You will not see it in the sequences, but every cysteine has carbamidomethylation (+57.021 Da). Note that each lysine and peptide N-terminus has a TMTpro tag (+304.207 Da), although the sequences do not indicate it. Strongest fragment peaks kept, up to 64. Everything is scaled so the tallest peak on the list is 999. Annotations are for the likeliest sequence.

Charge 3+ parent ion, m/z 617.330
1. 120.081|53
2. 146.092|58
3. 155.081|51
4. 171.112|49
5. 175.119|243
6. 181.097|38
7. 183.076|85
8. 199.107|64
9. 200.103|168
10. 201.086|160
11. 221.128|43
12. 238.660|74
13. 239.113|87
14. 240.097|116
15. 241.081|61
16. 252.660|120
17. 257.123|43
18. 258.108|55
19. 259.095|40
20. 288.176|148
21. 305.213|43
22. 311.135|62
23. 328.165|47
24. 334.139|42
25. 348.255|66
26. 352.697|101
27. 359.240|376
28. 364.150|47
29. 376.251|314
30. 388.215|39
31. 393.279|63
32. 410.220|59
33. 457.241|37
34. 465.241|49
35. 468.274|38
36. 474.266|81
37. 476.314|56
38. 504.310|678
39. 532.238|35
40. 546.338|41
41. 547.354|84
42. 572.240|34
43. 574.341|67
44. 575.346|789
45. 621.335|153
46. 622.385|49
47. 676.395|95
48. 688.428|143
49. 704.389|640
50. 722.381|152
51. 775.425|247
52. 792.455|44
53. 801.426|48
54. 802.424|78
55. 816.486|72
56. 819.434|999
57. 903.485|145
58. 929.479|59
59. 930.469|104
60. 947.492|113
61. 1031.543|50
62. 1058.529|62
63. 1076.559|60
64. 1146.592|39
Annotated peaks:
| m/z | ion |
|---|---|
| 175.119 | y(1) |
| 359.240 | y(3) |
| 474.266 | y(4) |
| 621.335 | y(5) |
| 722.381 | y(6) |
| 819.434 | y(7) |
| 410.220 | y(7)++ |
| 947.492 | y(8) |
| 1146.592 | y(10) |
| 376.251 | b(1) |
| 504.310 | b(2) |
| 575.346 | b(3) |
| 704.389 | b(4) |
| 775.425 | b(5) |
| 903.485 | b(6) |
| 1031.543 | b(7) |
| 457.241 | y(4)-NH3 |
| 801.426 | y(7)-H2O |
| 929.479 | y(8)-H2O |
| 930.469 | y(8)-NH3 |
| 465.241 | y(8)-H2O++ |
| 1058.529 | y(9)-NH3 |
| 348.255 | a(1) |
| 476.314 | a(2) |
| 547.354 | a(3) |
| 676.395 | a(4) |
| 171.112 | internal PT-CO |
| 181.097 | internal PT-H2O |
| 183.076 | internal AE-H2O |
| 199.107 | internal PT |
| 200.103 | internal QA |
| 201.086 | internal AE |
| 257.123 | internal QQ |
| 334.139 | internal FDA |
| 364.150 | internal TFD |
| 532.238 | internal PTFDA |
| 120.081 | imm F |
| 305.213 | whole tag |
Call: AQAEAQQPTFDALR (99%)
PTMs: only the fixed ones
Chemical formula: C74[13C]7H129N21[15N]2O26
Calculated monoisotopic mass: 1848.9655 Da
Intensity explained: 79%
Cleavages seen: 12 of 13
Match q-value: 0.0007
Observed mass: 1848.968 Da
Residues whose order the peaks leave open: A12-L13

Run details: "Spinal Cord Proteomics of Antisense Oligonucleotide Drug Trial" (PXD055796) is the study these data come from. Taxon: Homo sapiens. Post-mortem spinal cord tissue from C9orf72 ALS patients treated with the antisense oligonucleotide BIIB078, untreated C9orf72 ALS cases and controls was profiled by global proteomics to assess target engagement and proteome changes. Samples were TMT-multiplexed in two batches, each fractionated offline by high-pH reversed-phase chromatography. Sample conditions: run type: fraction series; material: spinal cord tissue; extract: high-pH reversed-phase peptide fraction; fraction: 56. The protein sample was treated with trypsin for digestion. Peptides were fragmented with HCD and the spectra were recorded on Orbitrap Astral.